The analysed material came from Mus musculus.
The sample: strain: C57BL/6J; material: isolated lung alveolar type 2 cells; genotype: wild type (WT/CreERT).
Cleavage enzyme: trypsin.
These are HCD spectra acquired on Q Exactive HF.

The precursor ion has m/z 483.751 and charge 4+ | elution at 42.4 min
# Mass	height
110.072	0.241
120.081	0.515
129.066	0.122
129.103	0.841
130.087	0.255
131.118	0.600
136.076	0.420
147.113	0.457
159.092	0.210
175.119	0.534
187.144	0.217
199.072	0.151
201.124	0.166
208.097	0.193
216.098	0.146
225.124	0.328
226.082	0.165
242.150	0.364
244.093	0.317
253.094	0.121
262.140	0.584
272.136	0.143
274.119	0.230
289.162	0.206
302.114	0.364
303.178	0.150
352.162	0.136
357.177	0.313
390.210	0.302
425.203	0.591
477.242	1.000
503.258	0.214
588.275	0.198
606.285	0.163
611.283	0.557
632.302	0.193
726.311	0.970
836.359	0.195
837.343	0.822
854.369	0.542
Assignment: LQDLKDRLEQSESTNR
Reliability: fairly high
Elemental formula: C78H134N26O31 | Intensity explained: 25% | Cleavages seen: 7 of 15 | Neutral mass: 1930.975 Da | Order taken from the database: L1-Q2, L4-S11
Fragment assignments: {"175.119": "y1", "225.124": "b2-NH3", "242.150": "b2", "272.136": "y2-NH3", "289.162": "y2", "357.177": "b3", "390.210": "y3", "477.242": "y4", "588.275": "y5-H2O", "606.285": "y5"}
Apparently also in the isolation window: IQDWYDK (2+, m/z 484.23): y1 147.113, y2 262.140, y3 425.203, y4 611.283, y5 726.311, y6 854.369